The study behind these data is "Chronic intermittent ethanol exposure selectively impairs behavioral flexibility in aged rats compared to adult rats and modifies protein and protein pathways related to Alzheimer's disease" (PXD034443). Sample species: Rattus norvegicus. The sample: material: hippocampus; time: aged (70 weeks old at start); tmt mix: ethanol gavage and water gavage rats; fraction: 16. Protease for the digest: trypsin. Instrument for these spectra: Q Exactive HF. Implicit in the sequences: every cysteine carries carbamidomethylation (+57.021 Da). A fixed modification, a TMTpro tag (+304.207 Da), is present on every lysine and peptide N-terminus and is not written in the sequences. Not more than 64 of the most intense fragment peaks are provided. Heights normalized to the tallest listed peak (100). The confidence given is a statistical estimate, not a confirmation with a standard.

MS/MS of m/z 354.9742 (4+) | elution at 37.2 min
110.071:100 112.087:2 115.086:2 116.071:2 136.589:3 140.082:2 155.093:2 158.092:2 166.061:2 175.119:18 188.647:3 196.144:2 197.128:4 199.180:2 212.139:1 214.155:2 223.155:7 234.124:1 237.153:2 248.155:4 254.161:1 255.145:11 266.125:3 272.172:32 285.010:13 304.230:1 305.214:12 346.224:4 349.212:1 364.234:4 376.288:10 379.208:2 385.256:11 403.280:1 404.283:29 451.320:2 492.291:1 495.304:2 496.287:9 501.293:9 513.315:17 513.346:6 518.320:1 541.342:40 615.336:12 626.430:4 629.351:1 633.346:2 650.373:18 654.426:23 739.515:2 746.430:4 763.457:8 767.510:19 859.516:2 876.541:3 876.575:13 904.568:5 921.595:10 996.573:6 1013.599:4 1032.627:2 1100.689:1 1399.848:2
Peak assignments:
175.119 → y1
272.172 → y2
136.589 → y2²⁺
385.256 → y3
513.315 → y4
650.373 → y5
763.457 → y6
876.541 → y7
1013.599 → y8
404.283 → b1
541.342 → b2
654.426 → b3
767.510 → b4
904.568 → b5
1032.627 → b6
158.092 → y1-NH3
254.161 → y2-H2O
255.145 → y2-NH3
495.304 → y4-H2O
496.287 → y4-NH3
633.346 → y5-NH3
746.430 → y6-NH3
859.516 → y7-NH3
996.573 → y8-NH3
376.288 → a1
513.346 → a2
626.430 → a3
739.515 → a4
876.575 → a5
266.125 → internal-HQ
364.234 → internal-HLL
379.208 → internal-LHQ
492.291 → internal-LLHQ
501.293 → internal-HLLH
110.071 → immonium H
112.087 → immonium R-NH3
305.214 → intact tag
Assignment: VHLLHQLPR
P(correct): 99%
Theoretical neutral mass: 1415.8686 Da; Intensity explained: 83%; Bonds covered: 8 of 8; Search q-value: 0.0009; From protein: Protein tweety homolog 1 (Ttyh1, P0C5X8); Location: 13-21; Species: Rattus norvegicus; Cleavage: one end was not made by the enzyme; Residues whose order the peaks leave open: none